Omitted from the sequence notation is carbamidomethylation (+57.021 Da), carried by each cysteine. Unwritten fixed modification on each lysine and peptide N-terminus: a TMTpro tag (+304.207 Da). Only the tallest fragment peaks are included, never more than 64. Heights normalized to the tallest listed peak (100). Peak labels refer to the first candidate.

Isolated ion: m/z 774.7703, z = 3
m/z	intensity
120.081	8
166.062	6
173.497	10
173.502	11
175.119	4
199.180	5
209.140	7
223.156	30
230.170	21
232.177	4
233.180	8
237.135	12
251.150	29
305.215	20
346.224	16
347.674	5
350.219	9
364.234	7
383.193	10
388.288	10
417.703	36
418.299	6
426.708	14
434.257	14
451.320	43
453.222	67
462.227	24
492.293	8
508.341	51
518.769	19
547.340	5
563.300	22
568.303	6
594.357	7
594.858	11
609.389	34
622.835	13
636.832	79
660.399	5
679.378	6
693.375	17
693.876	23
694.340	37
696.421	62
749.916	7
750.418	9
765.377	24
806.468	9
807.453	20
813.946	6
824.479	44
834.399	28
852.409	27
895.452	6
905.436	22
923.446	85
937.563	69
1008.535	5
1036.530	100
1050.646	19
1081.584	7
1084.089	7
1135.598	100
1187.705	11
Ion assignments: 451.320 -> y1; 508.341 -> y2; 609.389 -> y3; 696.421 -> y4; 824.479 -> y5; 937.563 -> y6; 1050.646 -> y7; 1187.705 -> y8; 594.357 -> y8(2+); 434.257 -> b1; 563.300 -> b2; 694.340 -> b3; 765.377 -> b4; 852.409 -> b5; 923.446 -> b6; 1036.530 -> b7; 1135.598 -> b8; 636.832 -> b9(2+); 693.375 -> b10(2+); 749.916 -> b11(2+); 813.946 -> b12(2+); 806.468 -> y5-H2O; 807.453 -> y5-NH3; 834.399 -> b5-H2O; 905.436 -> b6-H2O; 895.452 -> a6; 1008.535 -> a7; 209.140 -> internal VH-CO; 223.156 -> internal HI-CO; 237.135 -> internal VH; 251.150 -> internal HI; 350.219 -> internal LVH; 364.234 -> internal HIL; 492.293 -> internal HILQ; 305.215 -> whole tag; 693.876 -> b10(2+)+i; 750.418 -> b11(2+)+i
Match: EEMASALVHILQSTGK (0.99)
Modified residues: only the fixed ones; Chemical formula: C89[13C]14H174N22[15N]4O31S; Theoretical neutral mass: 2321.2910 Da; Precursor mass error: -0.8 ppm; Intensity explained: 76%; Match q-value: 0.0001; Source protein: Disabled homolog 2-interacting protein (Dab2ip, Q6P730); Species: Rattus norvegicus; Measured neutral mass: 2321.289 Da

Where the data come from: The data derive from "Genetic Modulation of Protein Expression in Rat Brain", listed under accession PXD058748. Sampled organism(s): Rattus norvegicus. Recorded for this sample: material: whole brain. Proteolysis was carried out with trypsin. Instrument used: Orbitrap Fusion. Fragmentation used: HCD.